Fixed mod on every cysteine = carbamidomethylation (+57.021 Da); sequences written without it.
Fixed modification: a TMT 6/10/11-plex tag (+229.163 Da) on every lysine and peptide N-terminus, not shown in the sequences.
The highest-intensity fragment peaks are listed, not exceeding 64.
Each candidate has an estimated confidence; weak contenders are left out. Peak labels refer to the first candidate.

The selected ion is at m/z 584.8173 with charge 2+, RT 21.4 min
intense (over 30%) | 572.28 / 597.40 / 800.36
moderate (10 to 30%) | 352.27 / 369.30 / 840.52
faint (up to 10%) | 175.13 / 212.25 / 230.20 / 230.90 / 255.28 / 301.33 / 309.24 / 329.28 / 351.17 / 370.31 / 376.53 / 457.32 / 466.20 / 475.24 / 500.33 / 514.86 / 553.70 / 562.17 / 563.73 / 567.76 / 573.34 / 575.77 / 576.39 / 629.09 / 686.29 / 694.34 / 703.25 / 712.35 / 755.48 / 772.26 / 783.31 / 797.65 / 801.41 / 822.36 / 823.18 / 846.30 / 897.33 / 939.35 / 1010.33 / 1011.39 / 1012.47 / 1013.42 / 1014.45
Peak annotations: y3 +PPR (369.30); y6 +GGN (597.40); y7 +D (712.35); y8 +Q (840.52); b1 +V (329.28); b2 +Q (457.32); b3 +D (572.28); b5 +GG (686.29); b6 +N (800.36); y3-NH3 (352.27); a1 (301.33); p-H2O^2+ (575.77); y3 M+1 (370.31); b3 M+1 (573.34); b6 M+1 (801.41)
Rank 1: VQDGGNPPR
P(correct): 99%
Runners-up: none in contention
PTMs: only the fixed ones; Monoisotopic mass: 1167.6199 Da; Precursor mass error: +0.1 ppm; Share of listed intensity explained: 78%; Bond coverage: 5 of 8; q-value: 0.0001; Observed mass: 1167.620 Da

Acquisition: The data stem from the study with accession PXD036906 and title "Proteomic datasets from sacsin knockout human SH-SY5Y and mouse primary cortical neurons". The sample is from Mus musculus. Digest: trypsin. Fragmentation was done with CID. Fragment masses are of low resolution, good to about 0.5 m/z.